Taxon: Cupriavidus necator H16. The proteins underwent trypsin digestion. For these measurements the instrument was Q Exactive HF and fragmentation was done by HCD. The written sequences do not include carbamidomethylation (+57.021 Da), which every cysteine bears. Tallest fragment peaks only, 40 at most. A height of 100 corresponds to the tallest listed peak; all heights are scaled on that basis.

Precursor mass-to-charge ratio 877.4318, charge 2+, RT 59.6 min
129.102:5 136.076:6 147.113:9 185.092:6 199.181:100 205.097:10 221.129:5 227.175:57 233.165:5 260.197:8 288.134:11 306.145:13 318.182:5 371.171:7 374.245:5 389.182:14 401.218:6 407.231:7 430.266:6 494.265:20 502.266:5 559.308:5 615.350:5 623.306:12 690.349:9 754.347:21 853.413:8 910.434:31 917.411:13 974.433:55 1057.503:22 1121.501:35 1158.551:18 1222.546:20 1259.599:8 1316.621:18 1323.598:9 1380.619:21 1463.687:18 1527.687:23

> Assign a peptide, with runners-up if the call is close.
LIFGTTFGYMESM[+15.9949]LK 99%

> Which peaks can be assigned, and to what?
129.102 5 y1-H2O
136.076 6 imm. Y
147.113 9 y1
185.092 6 ?
199.181 100 a2
205.097 10 int FG
221.129 5 ?
227.175 57 b2
233.165 5 ?
260.197 8 y2
288.134 11 int FGT-H2O
306.145 13 int FGT
318.182 5 int IFG
371.171 7 ?
374.245 5 b3
389.182 14 ?
401.218 6 ?
407.231 7 y3
430.266 6 y4-CH4SO
494.265 20 y4
502.266 5 ?
559.308 5 y5-CH4SO
615.350 5 b6-H2O
623.306 12 y5
690.349 9 y6-CH4SO
754.347 21 y6
853.413 8 y7-CH4SO
910.434 31 y8-CH4SO
917.411 13 y7
974.433 55 y8
1057.503 22 y9-CH4SO
1121.501 35 y9
1158.551 18 y10-CH4SO
1222.546 20 y10
1259.599 8 y11-CH4SO
1316.621 18 y12-CH4SO
1323.598 9 y11
1380.619 21 y12
1463.687 18 y13-CH4SO
1527.687 23 y13